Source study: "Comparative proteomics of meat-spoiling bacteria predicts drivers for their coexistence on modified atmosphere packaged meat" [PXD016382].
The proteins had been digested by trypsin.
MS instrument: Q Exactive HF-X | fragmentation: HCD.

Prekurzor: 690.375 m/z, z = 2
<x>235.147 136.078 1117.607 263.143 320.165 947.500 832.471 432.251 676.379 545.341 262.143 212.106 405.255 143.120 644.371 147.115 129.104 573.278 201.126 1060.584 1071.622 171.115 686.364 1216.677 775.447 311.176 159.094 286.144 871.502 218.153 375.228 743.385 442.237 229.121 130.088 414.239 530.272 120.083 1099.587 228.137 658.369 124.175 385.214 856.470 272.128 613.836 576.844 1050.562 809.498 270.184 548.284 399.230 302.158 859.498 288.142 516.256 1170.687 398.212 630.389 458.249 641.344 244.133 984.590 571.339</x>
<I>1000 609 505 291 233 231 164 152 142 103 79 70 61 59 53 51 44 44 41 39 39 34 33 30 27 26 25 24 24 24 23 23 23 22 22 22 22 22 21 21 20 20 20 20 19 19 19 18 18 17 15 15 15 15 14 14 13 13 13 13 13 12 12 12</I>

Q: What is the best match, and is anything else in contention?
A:
1) YVGLDGVMLGIDK - confident

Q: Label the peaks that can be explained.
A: a2 = 235.147, immonium Y = 136.078, y11 = 1117.607, b2 = 263.143, b3 = 320.165, y9 = 947.500, y8 = 832.471, y4 = 432.251, y6 = 676.379, y5 = 545.341, y2 = 262.143, int. GL-CO = 143.120, y1 = 147.115, y1-H2O = 129.104, int. LD-CO = 201.126, y10 = 1060.584, int. GL = 171.115, b7-H2O = 686.364, y12 = 1216.677, y7 = 775.447, int. GLD = 286.144, y3 = 375.228, int. LD = 229.121, y1-NH3 = 130.088, y4-H2O = 414.239, b5-H2O = 530.272, y11-H2O = 1099.587, y6-H2O = 658.369, int. VGLD = 385.214, int. DGV = 272.128, int. VGL = 270.184, b5 = 548.284, int. LGID = 399.230, b3-H2O = 302.158, int. GVM = 288.142, y2-H2O = 244.133

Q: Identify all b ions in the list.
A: b2, b3 and b5.

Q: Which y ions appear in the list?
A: y1, y2, y3, y4, y5, y6, y7, y8, y9, y10, y11 and y12.

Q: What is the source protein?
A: Transketolase (tkt, A0AAW8R8E8, Carnobacterium divergens), residues 623 to 635.